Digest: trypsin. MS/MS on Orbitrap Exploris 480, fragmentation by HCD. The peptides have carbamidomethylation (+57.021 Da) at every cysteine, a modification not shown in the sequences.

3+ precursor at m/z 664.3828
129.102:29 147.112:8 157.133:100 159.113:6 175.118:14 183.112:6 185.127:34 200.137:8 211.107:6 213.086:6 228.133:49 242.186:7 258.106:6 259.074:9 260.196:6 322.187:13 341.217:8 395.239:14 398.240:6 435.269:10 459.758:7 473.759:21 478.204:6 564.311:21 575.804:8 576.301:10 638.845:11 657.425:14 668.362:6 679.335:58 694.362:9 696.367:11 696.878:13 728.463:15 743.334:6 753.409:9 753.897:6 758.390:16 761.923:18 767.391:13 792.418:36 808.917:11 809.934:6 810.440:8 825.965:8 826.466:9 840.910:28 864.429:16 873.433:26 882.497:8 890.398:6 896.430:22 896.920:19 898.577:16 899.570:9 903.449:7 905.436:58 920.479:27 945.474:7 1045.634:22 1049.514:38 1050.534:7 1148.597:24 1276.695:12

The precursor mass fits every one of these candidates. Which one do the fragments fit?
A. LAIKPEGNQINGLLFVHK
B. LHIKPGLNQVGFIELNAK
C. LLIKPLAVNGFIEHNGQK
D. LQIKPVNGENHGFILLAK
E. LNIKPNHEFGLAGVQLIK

E fits best. Tally of matched b and y ions: 2 for A, 1 for B, 2 for C, 1 for D and 14 for E.

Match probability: 99%
Fragment assignments:
* 129.10 = y1-H2O
* 147.11 = y1
* 200.14 = a2
* 211.11 = b2-NH3
* 228.13 = b2
* 242.19 = y2-H2O
* 260.20 = y2
* 341.22 = b3
* 398.24 = internal-GVQL
* 473.76 = b8++
* 478.20 = internal-PNHE
* 575.80 = b10++
* 576.30 = b10++ 13C
* 657.43 = y6
* 696.37 = b13++
* 728.46 = y7
* 753.41 = y14-NH3++
* 761.92 = y14++
* 809.93 = b15++
* 810.44 = b15++ 13C
* 825.97 = y15++
* 826.47 = y15++ 13C
* 898.58 = y9
* 1045.63 = y10